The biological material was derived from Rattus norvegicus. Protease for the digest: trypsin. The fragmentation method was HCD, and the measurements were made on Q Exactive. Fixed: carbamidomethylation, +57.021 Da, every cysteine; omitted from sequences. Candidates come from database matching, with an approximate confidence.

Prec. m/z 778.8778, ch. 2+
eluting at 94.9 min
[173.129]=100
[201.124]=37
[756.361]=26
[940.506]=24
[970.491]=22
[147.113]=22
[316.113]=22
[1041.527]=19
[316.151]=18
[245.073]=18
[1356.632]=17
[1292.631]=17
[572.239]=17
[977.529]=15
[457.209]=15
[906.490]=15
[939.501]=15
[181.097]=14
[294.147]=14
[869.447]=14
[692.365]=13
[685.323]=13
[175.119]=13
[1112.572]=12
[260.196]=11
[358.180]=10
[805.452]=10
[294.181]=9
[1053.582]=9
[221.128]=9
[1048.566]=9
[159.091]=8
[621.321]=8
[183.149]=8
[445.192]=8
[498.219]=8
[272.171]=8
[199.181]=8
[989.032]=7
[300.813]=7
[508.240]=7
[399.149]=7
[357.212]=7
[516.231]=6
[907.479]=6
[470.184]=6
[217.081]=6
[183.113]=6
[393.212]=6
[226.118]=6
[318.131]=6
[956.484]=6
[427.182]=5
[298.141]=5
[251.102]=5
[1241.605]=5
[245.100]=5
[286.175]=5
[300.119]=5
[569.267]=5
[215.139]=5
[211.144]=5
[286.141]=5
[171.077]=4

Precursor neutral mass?
M = (m/z − 1.00728) × 2 = 1555.741 Da.

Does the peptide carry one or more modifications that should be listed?
Yes, as follows: oxidation on M13.

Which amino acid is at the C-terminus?
K, lysine.

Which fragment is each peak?
y1 = 147.113 | y2 = 294.147 | y3 = 457.209 | y4 = 572.239 | y5 = 685.323 | y6 = 756.361 | y7 = 869.447 | y8 = 970.491 | y9 = 1041.527 | y10 = 1112.572 | y11 = 1241.605 | y12 = 1356.632 | b2 = 201.124 | b3 = 316.151 | b4 = 445.192 | b5 = 516.231 | y3-CH4SO = 393.212 | y4-CH4SO = 508.240 | y5-CH4SO = 621.321 | y6-CH4SO = 692.365 | y7-CH4SO = 805.452 | y8-CH4SO = 906.490 | y9-CH4SO = 977.529 | y10-CH4SO = 1048.566 | y12-CH4SO = 1292.631 | b2-H2O = 183.113 | b3-H2O = 298.141 | b4-H2O = 427.182 | b5-H2O = 498.219 | a2 = 173.129 | internal-TL = 215.139 | internal-ATL = 286.175 | internal-DEA = 316.113 | internal-AATL = 357.212

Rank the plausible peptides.
1) TVDEAATLALDYM[+15.9949]K - 99%

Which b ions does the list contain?
b2, b3, b4 and b5.